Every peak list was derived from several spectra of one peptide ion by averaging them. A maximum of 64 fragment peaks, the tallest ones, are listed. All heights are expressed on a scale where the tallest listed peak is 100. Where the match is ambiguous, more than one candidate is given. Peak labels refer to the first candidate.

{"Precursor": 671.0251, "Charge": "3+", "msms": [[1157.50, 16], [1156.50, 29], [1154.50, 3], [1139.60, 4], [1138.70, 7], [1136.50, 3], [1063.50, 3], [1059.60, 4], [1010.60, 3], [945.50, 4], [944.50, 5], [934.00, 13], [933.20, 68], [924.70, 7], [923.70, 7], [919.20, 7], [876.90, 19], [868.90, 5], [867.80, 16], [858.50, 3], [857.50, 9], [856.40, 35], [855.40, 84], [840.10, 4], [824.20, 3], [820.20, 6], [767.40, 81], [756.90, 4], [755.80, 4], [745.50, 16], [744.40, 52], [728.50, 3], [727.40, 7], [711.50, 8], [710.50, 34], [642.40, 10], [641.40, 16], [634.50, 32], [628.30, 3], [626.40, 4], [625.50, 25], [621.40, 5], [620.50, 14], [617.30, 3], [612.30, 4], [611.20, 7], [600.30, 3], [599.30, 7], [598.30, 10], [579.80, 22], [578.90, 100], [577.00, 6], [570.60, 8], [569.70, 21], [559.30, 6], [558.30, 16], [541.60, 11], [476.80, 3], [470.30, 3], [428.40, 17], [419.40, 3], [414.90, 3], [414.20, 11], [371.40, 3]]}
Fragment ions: b7^2+ (428.40), b4 (470.30), b8^2+ (476.80), y5 (558.30), y5 iso1 (559.30), y11^2+ (578.90), b5 (598.30), b11-H2O^2+ (625.50), b11^2+ (634.50), a6 or y17-H2O^3+ (641.40), y7 (744.40), y7 iso1 (745.50), b14^2+ (755.80), b7 (855.40), b7 iso1 (856.40), y8 (857.50), y8 iso1 (858.50), b16^2+ (876.90), b17^2+ (933.20), y9 (944.50), y9 iso1 (945.50), y10 (1059.60), b10-H2O (1136.50), b10 (1154.50), y11 (1156.50), y11 iso1 (1157.50)
Peptide candidates:
#1 ARLEQAWPDSLADGQLIK	confident, 99%
Modifications: none
Molecular formula: C89H143N25O28
Monoisotopic mass: 2010.0534 Da
Share of listed intensity explained: 61%
Protein match: Glucans biosynthesis glucosyltransferase H (mdoH, P62517)
Protein positions: 53-70
Species: Escherichia coli
Order not fixed by the main ion series: A1-E4, A6-W7, A12-D13, Q15-L16

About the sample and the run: Source organism: Escherichia coli. Fragmentation by CID. Low-resolution MS/MS; allow 0.5 m/z on fragment masses.